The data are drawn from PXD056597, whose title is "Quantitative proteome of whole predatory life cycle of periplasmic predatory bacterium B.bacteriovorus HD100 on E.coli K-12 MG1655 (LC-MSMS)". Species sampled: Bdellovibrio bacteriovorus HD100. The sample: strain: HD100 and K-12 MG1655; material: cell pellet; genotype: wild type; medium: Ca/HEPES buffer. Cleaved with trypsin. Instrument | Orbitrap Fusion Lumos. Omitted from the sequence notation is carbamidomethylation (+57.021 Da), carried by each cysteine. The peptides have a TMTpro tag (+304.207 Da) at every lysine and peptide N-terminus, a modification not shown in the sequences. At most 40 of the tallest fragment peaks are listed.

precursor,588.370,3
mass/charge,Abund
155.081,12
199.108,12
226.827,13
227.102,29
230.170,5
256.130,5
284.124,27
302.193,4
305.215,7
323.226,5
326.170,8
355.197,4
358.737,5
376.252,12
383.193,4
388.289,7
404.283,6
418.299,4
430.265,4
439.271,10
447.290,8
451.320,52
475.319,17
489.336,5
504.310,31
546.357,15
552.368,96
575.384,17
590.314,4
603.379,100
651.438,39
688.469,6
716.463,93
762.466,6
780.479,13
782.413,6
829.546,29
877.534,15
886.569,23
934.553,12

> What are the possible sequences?
AAGVLLGPEVTK
P(correct): 0.99
Other candidates: none in contention

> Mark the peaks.
* 155.081 = internal-GP
* 199.108 = internal-PE-CO
* 227.102 = internal-PE
* 284.124 = internal-GPE
* 305.215 = intact tag
* 326.170 = internal-PEV
* 376.252 = b1
* 383.193 = internal-GPEV
* 430.265 = y5-H2O++
* 439.271 = y5++
* 447.290 = b2
* 451.320 = y1
* 504.310 = b3
* 552.368 = y2
* 575.384 = a4
* 603.379 = b4
* 651.438 = y3
* 688.469 = a5
* 716.463 = b5
* 762.466 = y4-H2O
* 780.479 = y4
* 829.546 = b6
* 877.534 = y5
* 886.569 = b7
* 934.553 = y6

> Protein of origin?
Probable zinc proteinase (pepR, Q6MMS1), residues 401 to 412.

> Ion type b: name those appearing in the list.
b1, b2, b3, b4, b5, b6 and b7.

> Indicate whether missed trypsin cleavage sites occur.
No site was missed.